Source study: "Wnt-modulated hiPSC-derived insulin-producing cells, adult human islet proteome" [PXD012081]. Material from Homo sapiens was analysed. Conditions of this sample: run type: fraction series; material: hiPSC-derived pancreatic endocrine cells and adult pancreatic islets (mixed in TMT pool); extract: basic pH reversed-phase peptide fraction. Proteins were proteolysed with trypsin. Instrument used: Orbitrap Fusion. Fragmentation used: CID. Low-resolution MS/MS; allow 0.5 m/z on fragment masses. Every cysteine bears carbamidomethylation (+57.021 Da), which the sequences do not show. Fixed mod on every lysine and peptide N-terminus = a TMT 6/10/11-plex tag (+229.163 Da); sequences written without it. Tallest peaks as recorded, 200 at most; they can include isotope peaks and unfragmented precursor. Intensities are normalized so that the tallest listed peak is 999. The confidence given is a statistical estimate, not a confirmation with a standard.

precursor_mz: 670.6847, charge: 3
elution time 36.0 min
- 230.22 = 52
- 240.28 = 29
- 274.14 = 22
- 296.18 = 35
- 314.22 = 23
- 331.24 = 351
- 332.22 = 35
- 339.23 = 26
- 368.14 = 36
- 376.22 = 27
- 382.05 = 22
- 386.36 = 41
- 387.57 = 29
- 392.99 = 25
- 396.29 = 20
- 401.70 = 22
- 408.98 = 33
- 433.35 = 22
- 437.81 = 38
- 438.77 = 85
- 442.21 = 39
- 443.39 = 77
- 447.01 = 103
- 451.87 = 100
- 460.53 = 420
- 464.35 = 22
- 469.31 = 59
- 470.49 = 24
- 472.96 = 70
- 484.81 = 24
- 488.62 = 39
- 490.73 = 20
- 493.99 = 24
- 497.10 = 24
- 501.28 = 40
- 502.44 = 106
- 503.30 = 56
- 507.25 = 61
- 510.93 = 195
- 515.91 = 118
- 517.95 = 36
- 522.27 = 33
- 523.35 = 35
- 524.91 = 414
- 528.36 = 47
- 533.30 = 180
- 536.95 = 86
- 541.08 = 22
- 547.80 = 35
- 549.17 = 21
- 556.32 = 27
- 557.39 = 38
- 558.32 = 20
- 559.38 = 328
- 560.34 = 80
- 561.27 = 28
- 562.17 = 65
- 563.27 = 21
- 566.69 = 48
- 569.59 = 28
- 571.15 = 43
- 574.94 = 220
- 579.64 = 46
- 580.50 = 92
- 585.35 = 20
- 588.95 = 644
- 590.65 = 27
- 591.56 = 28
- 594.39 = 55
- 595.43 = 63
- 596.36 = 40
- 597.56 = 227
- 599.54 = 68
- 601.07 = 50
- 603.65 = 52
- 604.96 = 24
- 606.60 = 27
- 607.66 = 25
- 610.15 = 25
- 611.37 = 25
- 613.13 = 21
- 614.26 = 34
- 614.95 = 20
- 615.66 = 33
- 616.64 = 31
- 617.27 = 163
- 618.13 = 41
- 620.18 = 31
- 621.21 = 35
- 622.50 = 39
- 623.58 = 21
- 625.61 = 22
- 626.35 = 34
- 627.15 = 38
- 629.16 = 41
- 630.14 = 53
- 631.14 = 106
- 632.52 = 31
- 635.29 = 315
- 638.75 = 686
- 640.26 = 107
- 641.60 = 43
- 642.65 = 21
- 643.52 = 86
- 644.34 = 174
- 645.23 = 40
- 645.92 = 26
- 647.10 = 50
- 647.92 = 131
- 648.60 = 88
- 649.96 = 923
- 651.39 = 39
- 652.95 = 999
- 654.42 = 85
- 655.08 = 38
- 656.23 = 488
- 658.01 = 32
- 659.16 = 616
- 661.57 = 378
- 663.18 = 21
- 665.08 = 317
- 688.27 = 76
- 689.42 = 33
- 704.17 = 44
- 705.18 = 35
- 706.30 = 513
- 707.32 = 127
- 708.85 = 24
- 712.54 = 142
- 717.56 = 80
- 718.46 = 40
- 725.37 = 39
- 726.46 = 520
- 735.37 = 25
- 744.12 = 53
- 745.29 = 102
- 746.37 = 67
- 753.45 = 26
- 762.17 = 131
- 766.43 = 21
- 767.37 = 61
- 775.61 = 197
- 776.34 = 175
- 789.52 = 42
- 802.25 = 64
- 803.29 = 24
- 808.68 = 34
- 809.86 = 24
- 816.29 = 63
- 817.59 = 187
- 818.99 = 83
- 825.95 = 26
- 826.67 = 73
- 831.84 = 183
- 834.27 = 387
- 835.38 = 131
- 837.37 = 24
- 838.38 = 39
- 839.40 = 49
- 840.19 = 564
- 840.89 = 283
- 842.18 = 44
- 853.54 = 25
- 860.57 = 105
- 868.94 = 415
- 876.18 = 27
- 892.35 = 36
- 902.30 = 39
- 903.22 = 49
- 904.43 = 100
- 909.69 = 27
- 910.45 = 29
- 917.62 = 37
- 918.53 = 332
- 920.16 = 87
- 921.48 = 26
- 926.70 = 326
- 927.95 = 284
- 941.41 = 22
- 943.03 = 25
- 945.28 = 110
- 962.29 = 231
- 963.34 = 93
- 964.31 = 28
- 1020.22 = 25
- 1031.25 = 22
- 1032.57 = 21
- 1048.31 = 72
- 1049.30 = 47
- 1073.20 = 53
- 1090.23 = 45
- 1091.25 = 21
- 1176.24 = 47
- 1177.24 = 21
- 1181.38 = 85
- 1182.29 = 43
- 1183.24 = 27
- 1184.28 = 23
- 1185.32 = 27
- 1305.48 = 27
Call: RTSMGGTQQQFVEGVR
Confidence: 99%
PTMs: only the fixed ones
Theoretical neutral mass: 2009.0315 Da
Precursor error: +0.4 ppm
Backbone bonds with an ion: 8 of 15
Order not fixed by the main ion series: R1-Q8
Fragment annotation: {"274.14": "y2", "331.24": "y3", "460.53": "b7++ or y4", "515.91": "b8-H2O++", "524.91": "b8++", "536.95": "y9-H2O++", "559.38": "y5", "560.34": "y5 iso1", "588.95": "b9++", "652.95": "b10++", "665.08": "precursor-H2O+++", "706.30": "y6", "707.32": "y6 iso1", "717.56": "b11-H2O++", "726.46": "b11++", "745.29": "b5-NH3", "762.17": "y14++ or b5", "776.34": "b12++", "834.27": "y7", "835.38": "y7 iso1", "840.19": "b13++", "868.94": "b14++", "918.53": "b15++", "962.29": "y8", "963.34": "y8 iso1"}